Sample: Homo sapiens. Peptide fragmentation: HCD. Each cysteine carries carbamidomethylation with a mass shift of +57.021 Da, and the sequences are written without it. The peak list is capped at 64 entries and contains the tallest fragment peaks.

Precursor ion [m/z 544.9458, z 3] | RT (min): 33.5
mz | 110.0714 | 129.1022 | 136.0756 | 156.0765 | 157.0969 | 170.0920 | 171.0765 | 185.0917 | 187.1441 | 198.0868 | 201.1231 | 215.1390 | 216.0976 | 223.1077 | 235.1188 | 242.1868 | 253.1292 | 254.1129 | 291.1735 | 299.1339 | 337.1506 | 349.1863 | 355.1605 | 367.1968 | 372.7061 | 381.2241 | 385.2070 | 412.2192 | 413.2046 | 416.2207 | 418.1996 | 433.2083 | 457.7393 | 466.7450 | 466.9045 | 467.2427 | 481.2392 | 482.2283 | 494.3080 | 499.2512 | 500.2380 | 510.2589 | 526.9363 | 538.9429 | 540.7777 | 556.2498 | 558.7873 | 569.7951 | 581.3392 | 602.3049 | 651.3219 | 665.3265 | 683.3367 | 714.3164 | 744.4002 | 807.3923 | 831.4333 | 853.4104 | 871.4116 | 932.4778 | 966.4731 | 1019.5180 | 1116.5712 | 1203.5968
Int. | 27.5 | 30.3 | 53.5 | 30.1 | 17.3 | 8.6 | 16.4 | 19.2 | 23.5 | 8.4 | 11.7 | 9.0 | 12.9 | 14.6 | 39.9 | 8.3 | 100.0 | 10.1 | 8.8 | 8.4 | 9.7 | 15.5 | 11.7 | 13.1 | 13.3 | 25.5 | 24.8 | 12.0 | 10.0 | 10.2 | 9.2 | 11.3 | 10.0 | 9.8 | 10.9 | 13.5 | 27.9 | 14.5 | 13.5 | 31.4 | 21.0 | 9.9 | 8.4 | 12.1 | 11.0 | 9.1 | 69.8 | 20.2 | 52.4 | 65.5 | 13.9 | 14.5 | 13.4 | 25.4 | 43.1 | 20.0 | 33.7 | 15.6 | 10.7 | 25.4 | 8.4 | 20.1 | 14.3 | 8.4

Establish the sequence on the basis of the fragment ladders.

The precursor is at m/z 544.9458, its charge is 3+, and its neutral mass is 1631.816 Da.

y ions: C-terminus first, starting mass water plus a proton (19.018):
y1 156.0765: +137.0587 = H
y2 253.1292: +97.0527 = P
y3 381.2241: +128.0949 = K
y4 494.3080: +113.0839 = L/I
y5 581.3392: +87.0312 = S
y6 744.4002: +163.0610 = Y
y7 831.4333: +87.0331 = S
y8 932.4778: +101.0445 = T
y9 1019.5180: +87.0402 = S
y10 1116.5712: +97.0532 = P
y11 1203.5968: +87.0256 = S
Going from the last y ion to the whole peptide (MH+): 429.23 = a gap that this step does not resolve

The steps fix {429.23}SPSTSYSLKPH, where a mass stands for residues that they leave open. Any L could be I.

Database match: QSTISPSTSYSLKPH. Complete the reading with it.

- QSTI: calculated 429.222, observed 429.23
The whole peptide comes to 1631.816 Da, against 1631.816 measured.

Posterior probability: 0.99
Fragment annotation: 110.0714 (Imm-H) | 136.0756 (Imm-Y) | 156.0765 (y1) | 157.0969 (int(SP-CO)) | 185.0917 (int(SP)) | 187.1441 (int(TI-CO)) | 198.0868 (b2-H2O) | 201.1231 (int(IS)) | 215.1390 (int(TI)) | 216.0976 (b2) | 235.1188 (y2-H2O) | 242.1868 (int(LK)) | 253.1292 (y2) | 291.1735 (y5++) | 299.1339 (b3-H2O) | 372.7061 (y6++) | 381.2241 (y3) | 385.2070 (int(ISPS)) | 412.2192 (b4-H2O) | 413.2046 (b4-NH3) | 416.2207 (y7++) | 457.7393 (y8-H2O++) | 466.7450 (y8++) | 494.3080 (y4) | 499.2512 (b5-H2O) | 500.2380 (b5-NH3) | 510.2589 (y9++) | 538.9429 (parent-H2O+++) | 558.7873 (y10++) | 581.3392 (y5) | 602.3049 (y11++) | 683.3367 (b7-H2O) | 744.4002 (y6) | 831.4333 (y7) | 871.4116 (b9-H2O) | 932.4778 (y8) | 1019.5180 (y9) | 1116.5712 (y10) | 1203.5968 (y11)